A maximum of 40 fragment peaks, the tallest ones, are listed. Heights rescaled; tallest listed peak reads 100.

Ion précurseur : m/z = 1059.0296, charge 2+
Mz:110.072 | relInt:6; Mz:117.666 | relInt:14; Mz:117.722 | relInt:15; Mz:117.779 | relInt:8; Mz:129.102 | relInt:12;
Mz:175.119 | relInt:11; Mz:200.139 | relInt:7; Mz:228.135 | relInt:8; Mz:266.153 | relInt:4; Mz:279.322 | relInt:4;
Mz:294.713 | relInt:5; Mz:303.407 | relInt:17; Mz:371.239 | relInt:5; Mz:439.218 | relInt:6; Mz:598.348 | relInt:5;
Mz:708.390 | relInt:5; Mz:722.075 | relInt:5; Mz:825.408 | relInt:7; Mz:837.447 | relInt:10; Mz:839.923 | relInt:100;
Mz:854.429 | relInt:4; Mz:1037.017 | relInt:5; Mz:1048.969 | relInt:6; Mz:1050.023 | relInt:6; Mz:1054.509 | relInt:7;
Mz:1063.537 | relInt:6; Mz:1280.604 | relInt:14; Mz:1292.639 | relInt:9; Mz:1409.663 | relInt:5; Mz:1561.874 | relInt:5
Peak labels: 175.119 = y1 +R | 825.408 = y6 | 1054.509 = y8 +TQ | 1280.604 = y10 +PE | 1409.663 = y11 +E | 839.923 = y13²⁺ +IR | 439.218 = b4 | 708.390 = b6 +IR | 837.447 = b7 +E | 1063.537 = b9 +PE | 1292.639 = b11 +TQ | 1050.023 = p-H2O²⁺
Best candidate: [Gln->pyro-Glu]-QLVDIREPETQPVC[Carbamidomethyl]FFR
Assignment confidence: 0.90
Calculated monoisotopic mass: 2116.0412 Da | Mass error: +1.6 ppm | Bonds covered: 6 of 16 | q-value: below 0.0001 | Order not shown by the fragments: Q1-D4, I5-R6, P8-E9, T10-Q11, P12-F16

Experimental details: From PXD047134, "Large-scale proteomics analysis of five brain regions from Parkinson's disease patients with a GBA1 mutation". Species sampled: Homo sapiens. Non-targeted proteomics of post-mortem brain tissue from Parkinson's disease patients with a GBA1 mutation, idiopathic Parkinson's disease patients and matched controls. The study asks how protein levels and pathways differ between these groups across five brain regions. Proteins were digested with trypsin. Acquired on Q Exactive HF with HCD.